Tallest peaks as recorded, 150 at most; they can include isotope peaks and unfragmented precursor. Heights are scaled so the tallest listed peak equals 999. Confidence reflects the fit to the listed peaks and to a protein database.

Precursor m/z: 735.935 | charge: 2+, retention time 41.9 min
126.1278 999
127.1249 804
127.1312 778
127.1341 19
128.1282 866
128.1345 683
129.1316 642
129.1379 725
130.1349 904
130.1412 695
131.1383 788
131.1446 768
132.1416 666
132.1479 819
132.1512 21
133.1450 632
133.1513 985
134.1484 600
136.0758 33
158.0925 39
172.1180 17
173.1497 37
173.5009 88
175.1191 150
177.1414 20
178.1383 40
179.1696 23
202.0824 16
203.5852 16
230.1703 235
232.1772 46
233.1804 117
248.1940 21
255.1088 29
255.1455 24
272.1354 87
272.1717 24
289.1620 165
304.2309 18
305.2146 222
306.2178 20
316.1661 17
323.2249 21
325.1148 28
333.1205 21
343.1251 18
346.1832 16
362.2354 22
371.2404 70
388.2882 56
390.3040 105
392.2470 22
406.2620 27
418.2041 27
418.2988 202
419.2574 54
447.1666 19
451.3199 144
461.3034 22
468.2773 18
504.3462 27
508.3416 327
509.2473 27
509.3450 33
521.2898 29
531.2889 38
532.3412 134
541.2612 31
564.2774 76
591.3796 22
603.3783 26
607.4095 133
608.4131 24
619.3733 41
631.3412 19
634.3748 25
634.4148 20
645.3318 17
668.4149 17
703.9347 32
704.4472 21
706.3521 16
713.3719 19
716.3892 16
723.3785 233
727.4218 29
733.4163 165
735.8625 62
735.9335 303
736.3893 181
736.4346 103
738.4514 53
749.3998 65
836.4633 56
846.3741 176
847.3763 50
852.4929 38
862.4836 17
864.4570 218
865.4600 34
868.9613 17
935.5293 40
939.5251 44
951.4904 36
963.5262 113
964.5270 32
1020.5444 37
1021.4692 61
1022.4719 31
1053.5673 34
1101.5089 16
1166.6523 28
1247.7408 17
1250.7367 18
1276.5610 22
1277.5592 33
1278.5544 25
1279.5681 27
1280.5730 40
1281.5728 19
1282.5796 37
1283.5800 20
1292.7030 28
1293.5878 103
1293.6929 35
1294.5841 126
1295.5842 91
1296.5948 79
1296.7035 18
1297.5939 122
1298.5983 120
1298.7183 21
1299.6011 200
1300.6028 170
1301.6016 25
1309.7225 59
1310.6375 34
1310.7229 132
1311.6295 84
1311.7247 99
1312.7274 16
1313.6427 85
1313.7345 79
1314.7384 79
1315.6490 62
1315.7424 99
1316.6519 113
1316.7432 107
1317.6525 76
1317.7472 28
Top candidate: [TMTpro]-LNSNMVGK[TMTpro], 99%
Mods: a TMTpro tag on the N-terminus and a TMTpro tag on K8; Elemental formula: C51[13C]14H113N13[15N]4O18S; Calculated mass: 1469.8521 Da; Cleavages seen: 7 of 7
Annotation: 451.3199 [y1]; 508.3416 [y2]; 607.4095 [y3]; 738.4514 [y4]; 852.4929 [y5]; 939.5251 [y6]; 1053.5673 [y7]; 418.2988 [b1]; 532.3412 [b2]; 619.3733 [b3]; 733.4163 [b4]; 864.4570 [b5]; 963.5262 [b6]; 1020.5444 [b7]; 716.3892 [b4-NH3]; 390.3040 [a1]; 504.3462 [a2]; 591.3796 [a3]; 836.4633 [a5]; 935.5293 [a6]; 727.4218 [prec-NH3++]; 735.9335 [prec++]; 333.1205 [SNM internal]; 447.1666 [NSNM internal]; 305.2146 [whole tag]; 126.1278 [reporter ion]; 127.1249 [reporter ion]; 127.1312 [reporter ion]; 127.1341 [reporter ion]; 128.1282 [reporter ion]; 128.1345 [reporter ion]; 129.1316 [reporter ion]; 129.1379 [reporter ion]; 130.1349 [reporter ion]; 130.1412 [reporter ion]; 131.1383 [reporter ion]; 131.1446 [reporter ion]; 132.1416 [reporter ion]; 132.1479 [reporter ion]; 132.1512 [reporter ion]; 133.1450 [reporter ion]; 133.1513 [reporter ion]; 134.1484 [reporter ion]; 306.2178 [whole tag 13C]; 509.3450 [y2 13C]; 608.4131 [y3 13C]; 736.4346 [prec++ 13C]; 865.4600 [b5 13C]; 964.5270 [b6 13C]

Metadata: The sample was prepared from Rattus norvegicus. Sample conditions: material: whole brain. Digestion: trypsin. Spectra were acquired by HCD fragmentation; the instrument was Orbitrap Fusion.